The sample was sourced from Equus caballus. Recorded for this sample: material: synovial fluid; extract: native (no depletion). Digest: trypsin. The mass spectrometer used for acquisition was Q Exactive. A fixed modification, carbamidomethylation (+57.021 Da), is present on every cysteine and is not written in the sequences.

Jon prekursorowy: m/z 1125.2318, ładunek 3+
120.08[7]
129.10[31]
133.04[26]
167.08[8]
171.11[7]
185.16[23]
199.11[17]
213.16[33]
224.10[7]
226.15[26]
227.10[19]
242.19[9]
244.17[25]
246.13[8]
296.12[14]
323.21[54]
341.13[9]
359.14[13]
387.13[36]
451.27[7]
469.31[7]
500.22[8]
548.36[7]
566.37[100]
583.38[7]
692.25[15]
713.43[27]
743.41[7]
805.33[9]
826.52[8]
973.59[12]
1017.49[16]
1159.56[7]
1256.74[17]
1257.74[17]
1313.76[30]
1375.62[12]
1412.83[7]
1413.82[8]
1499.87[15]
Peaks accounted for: y2 +PK (244.17), y4 +PK (469.31), y5 +P (566.37), y6 +F (713.43), y7 +I (826.52), y8 +F (973.59), y11 +PSV (1256.74), y12 +G (1313.76), y13 +V (1412.83), y14 +S (1499.87), b2 +IV (213.16), b5 +IKE (583.38), b6 +C (743.41), b9 +GGC (1017.49), b12 +PTC (1375.62), y1-H2O (129.10), y2-H2O (226.15), a2 (185.16), int PT-CO (171.11), int PT (199.11), int PE (227.10), int IK (242.19), int PPK (323.21), int CPT-H2O (341.13), int CPT (359.14), int CPE (387.13), int PECL (500.22), Imm-F (120.08), Imm-C(cam) (133.04), y11 13C (1257.74), y13 13C (1413.82)
First choice: IVIKECGGCPTCPECLSVGPSVFIFPPKPK (firm, 99%)
Precursor mass error: -0.2 ppm; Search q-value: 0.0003; Measured neutral mass: 3372.674 Da